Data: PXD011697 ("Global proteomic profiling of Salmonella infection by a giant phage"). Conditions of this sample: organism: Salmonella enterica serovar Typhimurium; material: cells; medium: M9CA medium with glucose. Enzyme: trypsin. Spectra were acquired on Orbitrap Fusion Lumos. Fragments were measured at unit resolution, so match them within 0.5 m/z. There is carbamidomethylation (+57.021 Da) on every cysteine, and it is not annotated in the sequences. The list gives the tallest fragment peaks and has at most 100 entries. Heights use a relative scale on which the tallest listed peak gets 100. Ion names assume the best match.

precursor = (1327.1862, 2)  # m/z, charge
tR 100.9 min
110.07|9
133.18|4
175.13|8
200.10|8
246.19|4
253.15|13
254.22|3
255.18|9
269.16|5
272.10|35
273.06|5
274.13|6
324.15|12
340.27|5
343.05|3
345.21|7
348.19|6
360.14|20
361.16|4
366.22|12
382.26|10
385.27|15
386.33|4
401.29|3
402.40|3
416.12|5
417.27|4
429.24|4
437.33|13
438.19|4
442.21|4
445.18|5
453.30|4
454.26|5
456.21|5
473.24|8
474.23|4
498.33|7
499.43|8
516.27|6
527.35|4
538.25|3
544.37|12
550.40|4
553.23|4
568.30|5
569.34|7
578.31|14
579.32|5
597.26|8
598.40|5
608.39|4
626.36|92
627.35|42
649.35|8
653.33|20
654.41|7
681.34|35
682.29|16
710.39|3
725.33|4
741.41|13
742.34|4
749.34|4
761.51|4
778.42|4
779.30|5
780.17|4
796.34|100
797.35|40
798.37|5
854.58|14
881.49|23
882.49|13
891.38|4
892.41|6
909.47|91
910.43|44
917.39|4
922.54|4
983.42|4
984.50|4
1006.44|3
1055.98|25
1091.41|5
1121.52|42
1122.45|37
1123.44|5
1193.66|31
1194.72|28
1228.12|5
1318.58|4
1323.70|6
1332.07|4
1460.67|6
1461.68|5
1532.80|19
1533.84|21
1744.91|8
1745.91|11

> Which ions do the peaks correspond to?
175.13 y1 +R
272.10 y2 +P
385.27 y3 +L
498.33 y4 +L
569.34 y5 +A
626.36 y6 +G
741.41 y7 +D
854.58 y8 +I
983.42 y9 +E
1193.66 y11 +PL
1532.80 y14 +PLE
1744.91 y16 +PD
1055.98 y19^2 +HDL
200.10 b2 +AQ
360.14 b3 +C
473.24 b4 +L
544.37 b5 +A
681.34 b6 +H
796.34 b7 +D
909.47 b8 +L
1006.44 b9 +P
1121.52 b10 +D
1460.67 b13 +PLE
255.18 y2-NH3
608.39 y6-H2O
343.05 b3-NH3
456.21 b4-NH3
527.35 b5-NH3
778.42 b7-H2O
779.30 b7-NH3
891.38 b8-H2O
892.41 b8-NH3
445.18 a4
516.27 a5
653.33 a6
881.49 a8
110.07 imm. H
361.16 b3+i
386.33 y3+i
627.35 y6+i
682.29 b6+i
742.34 y7+i
797.35 b7+i
910.43 b8+i
1122.45 b10+i
1194.72 y11+i
1461.68 b13+i
1533.84 y14+i

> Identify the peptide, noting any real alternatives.
AQCLAHDLPDPLEPLEIDGALLPR - very strong

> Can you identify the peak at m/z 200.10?
m/z 200.10 is labelled b2, which refers to the first 2 residues (AQ), charge 1+.

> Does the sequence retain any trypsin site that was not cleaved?
There are none.

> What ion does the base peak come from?
At m/z 796.34: b7, corresponding to the first 7 residues (AQCLAHD), charge 1+.